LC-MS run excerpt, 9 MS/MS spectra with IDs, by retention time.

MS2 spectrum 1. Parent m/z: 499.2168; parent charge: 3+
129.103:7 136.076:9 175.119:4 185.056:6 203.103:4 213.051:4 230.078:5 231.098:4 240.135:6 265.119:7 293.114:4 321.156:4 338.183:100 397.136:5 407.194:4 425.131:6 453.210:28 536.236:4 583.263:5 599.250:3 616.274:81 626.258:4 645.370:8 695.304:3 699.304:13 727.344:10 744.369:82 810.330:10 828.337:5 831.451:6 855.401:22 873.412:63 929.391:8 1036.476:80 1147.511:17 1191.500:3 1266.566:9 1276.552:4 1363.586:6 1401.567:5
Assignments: y1 = 175.119 | y2 = 338.183 | y3 = 453.210 | y4 = 616.274 | y5 = 744.369 | y6 = 873.412 | y7 = 1036.476 | y8^2 = 583.263 | y9 = 1266.566 | b2 = 230.078 | y2-NH3 = 321.156 | y4-NH3 = 599.250 | y5-NH3 = 727.344 | y6-H2O = 855.401 | y8-H2O = 1147.511 | y10-NH3 = 1363.586 | b2-NH3 = 213.051 | internal-TE-CO = 203.103 | internal-TE = 231.098 | internal-EY-CO = 265.119 | internal-EY = 293.114 | internal-KYD = 407.194 | internal-EKYD = 536.236 | Imm-Y = 136.076
Candidate sequences:
1. DNTEYEKYDYR: 99%

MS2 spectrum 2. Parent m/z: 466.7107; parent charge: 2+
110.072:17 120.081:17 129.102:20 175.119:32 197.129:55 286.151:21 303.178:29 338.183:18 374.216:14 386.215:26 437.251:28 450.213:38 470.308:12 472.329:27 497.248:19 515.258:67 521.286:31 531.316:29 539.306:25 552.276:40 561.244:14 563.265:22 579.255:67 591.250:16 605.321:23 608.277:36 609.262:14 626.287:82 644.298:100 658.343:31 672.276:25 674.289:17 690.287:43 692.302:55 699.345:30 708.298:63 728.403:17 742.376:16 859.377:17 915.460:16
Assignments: y1 = 175.119 | y2 = 303.178 | y3 = 450.213 | y4 = 579.255 | y5 = 708.298 | y2-NH3 = 286.151 | y3-CH4SO = 386.215 | y4-CH4SO = 515.258 | y4-H2O = 561.244 | y5-CH4SO = 644.298 | y5-H2O = 690.287 | a2 = 197.129
Candidate sequences:
1. (pyro)-QIEEM(ox)QR: 99%

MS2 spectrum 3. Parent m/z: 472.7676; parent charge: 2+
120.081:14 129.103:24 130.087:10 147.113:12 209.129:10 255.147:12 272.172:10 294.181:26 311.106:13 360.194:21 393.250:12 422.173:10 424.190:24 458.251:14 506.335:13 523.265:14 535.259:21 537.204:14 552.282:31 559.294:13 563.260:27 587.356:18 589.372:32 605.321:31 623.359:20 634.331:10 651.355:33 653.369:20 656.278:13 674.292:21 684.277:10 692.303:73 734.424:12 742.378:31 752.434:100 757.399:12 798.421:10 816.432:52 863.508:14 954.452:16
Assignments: y1 = 147.113 | y2 = 294.181 | y3 = 393.250 | y4 = 506.335 | y5 = 653.369 | y6 = 816.432 | b4 = 552.282 | b5 = 651.355 | b6 = 798.421 | y1-H2O = 129.103 | y1-NH3 = 130.087 | y5-CH4SO = 589.372 | y6-CH4SO = 752.434 | b3-NH3 = 422.173 | b4-NH3 = 535.259 | b5-CH4SO = 587.356 | b5-NH3 = 634.331 | b6-CH4SO = 734.424 | a5 = 623.359 | internal-M(ox)LV = 360.194 | internal-YM(ox)L = 424.190 | Imm-F = 120.081
Candidate sequences:
1. KYM(ox)LVFK: 99%

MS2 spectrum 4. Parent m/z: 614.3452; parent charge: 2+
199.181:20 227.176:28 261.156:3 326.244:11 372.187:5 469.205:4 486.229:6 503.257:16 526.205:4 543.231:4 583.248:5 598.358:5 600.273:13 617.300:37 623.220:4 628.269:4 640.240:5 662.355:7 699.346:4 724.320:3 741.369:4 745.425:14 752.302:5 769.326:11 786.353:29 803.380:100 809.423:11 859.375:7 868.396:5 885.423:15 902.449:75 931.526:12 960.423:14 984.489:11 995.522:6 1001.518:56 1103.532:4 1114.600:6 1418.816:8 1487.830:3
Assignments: y2 = 261.156 | y4 = 503.257 | y5 = 617.300 | y6 = 803.380 | y7 = 902.449 | y8 = 1001.518 | y9 = 1114.600 | b2 = 227.176 | b3 = 326.244 | y3-NH3 = 372.187 | y4-NH3 = 486.229 | y5-NH3 = 600.273 | y6-NH3 = 786.353 | y7-NH3 = 885.423 | y8-NH3 = 984.489 | a2 = 199.181 | internal-WNNQ = 543.231
Candidate sequences:
1. LLVVWNNQNK: 99%

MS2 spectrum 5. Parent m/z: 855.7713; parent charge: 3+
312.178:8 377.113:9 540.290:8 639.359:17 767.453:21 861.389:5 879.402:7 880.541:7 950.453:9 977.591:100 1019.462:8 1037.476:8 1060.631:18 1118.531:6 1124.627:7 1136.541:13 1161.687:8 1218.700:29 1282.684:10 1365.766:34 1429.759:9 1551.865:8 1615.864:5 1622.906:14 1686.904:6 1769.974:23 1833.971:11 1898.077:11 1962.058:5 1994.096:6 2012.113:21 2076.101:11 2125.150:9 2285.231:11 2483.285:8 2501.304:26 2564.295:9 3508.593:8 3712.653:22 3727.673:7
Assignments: y2 = 312.178 | y4 = 540.290 | y5 = 639.359 | y6 = 767.453 | y7 = 880.541 | y8 = 977.591 | y9 = 1124.627 | y11 = 1282.684 | y12 = 1429.759 | y14 = 1615.864 | y15 = 1686.904 | y16 = 1833.971 | y17 = 1962.058 | y18 = 2076.101 | b3 = 377.113 | b7 = 879.402 | b9 = 1037.476 | b10 = 1136.541 | y9-CH4SO = 1060.631 | y11-CH4SO = 1218.700 | y12-CH4SO = 1365.766 | y14-CH4SO = 1551.865 | y15-CH4SO = 1622.906 | y16-CH4SO = 1769.974 | y17-CH4SO = 1898.077 | y18-CH4SO = 2012.113 | y20-CH4SO = 2285.231 | b7-H2O = 861.389 | b9-H2O = 1019.462 | b10-H2O = 1118.531
Candidate sequences:
1. SEC(cam)INKFASVFGTM(ox)PLKVVEHR: 99%

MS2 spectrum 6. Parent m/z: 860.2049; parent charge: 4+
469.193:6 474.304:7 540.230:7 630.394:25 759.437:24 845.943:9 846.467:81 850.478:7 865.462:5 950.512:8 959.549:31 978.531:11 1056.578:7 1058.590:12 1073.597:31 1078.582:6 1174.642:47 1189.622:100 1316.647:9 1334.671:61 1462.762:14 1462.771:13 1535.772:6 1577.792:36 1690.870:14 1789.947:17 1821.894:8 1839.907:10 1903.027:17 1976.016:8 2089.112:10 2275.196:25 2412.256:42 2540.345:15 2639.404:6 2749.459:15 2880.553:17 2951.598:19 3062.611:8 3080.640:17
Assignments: y4 = 474.304 | y6 = 630.394 | y7 = 759.437 | y8 = 846.467 | y9 = 959.549 | y10 = 1073.597 | y11 = 1174.642 | y12 = 1334.671 | y13 = 1462.771 | y14 = 1577.792 | y15 = 1690.870 | y15^2 = 845.943 | y16 = 1789.947 | y17 = 1903.027 | y19 = 2089.112 | y21 = 2275.196 | y22 = 2412.256 | y23 = 2540.345 | y24 = 2639.404 | y26 = 2880.553 | y27 = 2951.598 | y28 = 3080.640 | b14 = 1535.772 | b18 = 1976.016 | y10-NH3 = 1056.578 | y25-H2O = 2749.459 | y28-H2O = 3062.611 | b4-H2O = 469.193 | b5-H2O = 540.230 | b16-H2O^2 = 865.462
Candidate sequences:
1. EDLEALQVKHGESVLVLDKC(cam)TNLSEGVLSVR: 99%

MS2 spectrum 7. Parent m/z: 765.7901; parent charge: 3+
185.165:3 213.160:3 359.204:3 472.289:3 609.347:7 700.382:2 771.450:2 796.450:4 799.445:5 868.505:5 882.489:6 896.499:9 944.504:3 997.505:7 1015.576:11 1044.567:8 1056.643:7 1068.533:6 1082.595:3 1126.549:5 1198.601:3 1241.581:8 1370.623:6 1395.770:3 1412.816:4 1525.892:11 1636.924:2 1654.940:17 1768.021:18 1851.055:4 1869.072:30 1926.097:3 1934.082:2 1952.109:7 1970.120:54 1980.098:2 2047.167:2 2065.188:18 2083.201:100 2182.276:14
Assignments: y8 = 1056.643 | y11 = 1412.816 | y12 = 1525.892 | y13 = 1654.940 | y14 = 1768.021 | y15 = 1869.072 | y16 = 1970.120 | y17 = 2083.201 | y18 = 2182.276 | b2 = 213.160 | y13-H2O = 1636.924 | y15-H2O = 1851.055 | y16-H2O = 1952.109 | y17-H2O = 2065.188 | a2 = 185.165
Candidate sequences:
1. IVLTTLEIIQDRIFKHISR: 99%

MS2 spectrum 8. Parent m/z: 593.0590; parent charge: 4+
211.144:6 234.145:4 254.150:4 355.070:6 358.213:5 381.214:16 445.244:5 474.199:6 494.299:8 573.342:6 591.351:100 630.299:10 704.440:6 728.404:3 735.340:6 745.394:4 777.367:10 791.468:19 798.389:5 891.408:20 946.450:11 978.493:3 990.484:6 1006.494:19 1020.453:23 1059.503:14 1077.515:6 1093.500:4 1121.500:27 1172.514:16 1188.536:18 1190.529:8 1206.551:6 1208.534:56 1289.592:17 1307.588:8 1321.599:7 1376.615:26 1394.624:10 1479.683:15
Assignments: y2 = 234.145 | y3 = 381.214 | y4 = 494.299 | y5 = 591.351 | y6 = 704.440 | y7 = 791.468 | b9 = 1006.494 | b13 = 1479.683 | y5-H2O = 573.342 | b3-H2O = 254.150 | internal-PLF = 358.213 | internal-PLFS = 445.244 | internal-PNFD = 474.199
Candidate sequences:
1. ASISTENFRPNFDVSIPLFSK: 90%

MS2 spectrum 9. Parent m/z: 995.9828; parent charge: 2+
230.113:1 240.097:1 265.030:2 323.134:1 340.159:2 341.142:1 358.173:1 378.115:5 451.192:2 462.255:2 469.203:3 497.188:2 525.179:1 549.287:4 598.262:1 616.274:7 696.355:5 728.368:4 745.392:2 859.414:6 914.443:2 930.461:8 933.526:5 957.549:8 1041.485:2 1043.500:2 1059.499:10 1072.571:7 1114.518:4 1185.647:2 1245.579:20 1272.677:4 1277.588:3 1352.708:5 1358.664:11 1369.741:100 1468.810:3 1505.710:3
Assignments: y4 = 462.255 | y5 = 549.287 | y6 = 696.355 | y7 = 859.414 | y8 = 930.461 | y9 = 1059.499 | y10 = 1245.579 | y11 = 1358.664 | b3 = 358.173 | y9-H2O = 1041.485 | b2-NH3 = 240.097 | b3-H2O = 340.159 | b3-NH3 = 341.142 | b4-NH3 = 469.203 | b5-NH3 = 616.274 | b6-H2O = 728.368 | b7-H2O = 914.443 | b8-H2O = 1043.500 | b10-H2O = 1277.588 | internal-QT = 230.113
Candidate sequences:
1. QQTQFLWEAYFSSVEK: 99%

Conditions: This one is from Homo sapiens. Digestion enzyme: trypsin. MS used: Q Exactive.